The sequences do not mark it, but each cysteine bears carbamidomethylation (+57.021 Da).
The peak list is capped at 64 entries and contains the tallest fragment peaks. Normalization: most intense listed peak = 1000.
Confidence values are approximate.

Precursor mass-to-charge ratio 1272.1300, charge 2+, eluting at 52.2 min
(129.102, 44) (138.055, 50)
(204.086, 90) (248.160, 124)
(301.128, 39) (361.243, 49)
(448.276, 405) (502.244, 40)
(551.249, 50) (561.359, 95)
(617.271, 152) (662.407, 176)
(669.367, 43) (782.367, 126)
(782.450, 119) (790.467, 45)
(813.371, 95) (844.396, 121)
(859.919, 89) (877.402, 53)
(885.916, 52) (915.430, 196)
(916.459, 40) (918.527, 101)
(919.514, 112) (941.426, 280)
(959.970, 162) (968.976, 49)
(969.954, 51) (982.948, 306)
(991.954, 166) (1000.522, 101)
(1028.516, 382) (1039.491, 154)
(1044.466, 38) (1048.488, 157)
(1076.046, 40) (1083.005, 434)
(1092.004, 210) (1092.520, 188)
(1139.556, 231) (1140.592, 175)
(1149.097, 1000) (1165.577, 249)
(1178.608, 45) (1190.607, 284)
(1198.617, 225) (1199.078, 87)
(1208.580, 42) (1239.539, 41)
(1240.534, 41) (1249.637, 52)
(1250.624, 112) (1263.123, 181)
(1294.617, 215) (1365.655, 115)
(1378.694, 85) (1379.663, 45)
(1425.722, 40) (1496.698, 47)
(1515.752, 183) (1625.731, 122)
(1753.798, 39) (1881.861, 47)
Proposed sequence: MDVRDQVAIHEAMEQQTISITK 0.99
Mods: none
Theoretical neutral mass: 2542.2520 Da
Backbone bonds with an ion: 18 of 21
Protein: DNA replication licensing factor MCM6 (MCM6, Q14566)
Protein positions: 465-486
Precursor neutral mass: 2542.245 Da
Explained peaks:
248.160: y2
361.243: y3
448.276: y4
561.359: y5
662.407: y6
790.467: y7
918.527: y8
1178.608: y10
1249.637: y11
1378.694: y12
1515.752: y13
1149.097: y20 2+
502.244: b4
617.271: b5
844.396: b7
915.430: b8
1028.516: b9
1165.577: b10
1294.617: b11
1365.655: b12
1496.698: b13
1625.731: b14
813.371: b14 2+
1753.798: b15
877.402: b15 2+
1881.861: b16
941.426: b16 2+
991.954: b17 2+
1048.488: b18 2+
1092.004: b19 2+
1199.078: b21 2+
129.102: y1-H2O
1140.592: y20-NH3 2+
982.948: b17-H2O 2+
1039.491: b18-H2O 2+
1083.005: b19-H2O 2+
1139.556: b20-H2O 2+
1000.522: a9
1263.123: precursor-H2O 2+

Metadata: Sample species: Homo sapiens. Sample conditions: strain: HEK293; material: cells; extract: total proteome; method: SILAC labelling; fraction: 02. Proteolytic enzyme: trypsin. Precursors were fragmented using HCD.